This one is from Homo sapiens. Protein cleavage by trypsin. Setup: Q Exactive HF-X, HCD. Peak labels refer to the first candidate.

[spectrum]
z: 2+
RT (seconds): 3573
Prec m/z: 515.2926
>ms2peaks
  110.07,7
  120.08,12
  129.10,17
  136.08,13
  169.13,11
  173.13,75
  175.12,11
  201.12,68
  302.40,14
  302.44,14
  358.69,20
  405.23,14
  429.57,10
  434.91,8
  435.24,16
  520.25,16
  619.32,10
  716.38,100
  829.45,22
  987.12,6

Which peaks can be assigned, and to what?
m/z 716.38: y6
m/z 173.13: a2
m/z 201.12: b2
m/z 829.45: y7
m/z 358.69: y6++
m/z 520.25: y4
m/z 405.23: y3
m/z 175.12: y1
m/z 619.32: y5

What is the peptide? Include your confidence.
TVIPVDVMR (99%)

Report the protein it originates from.
Parkinson disease protein 7 (PARK7, Q99497), residues 19 to 27.

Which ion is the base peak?
m/z 716.38 = y6; the last 6 residues (PVDVMR), charge 1+.

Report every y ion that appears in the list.
y1, y3, y4, y5, y6 and y7.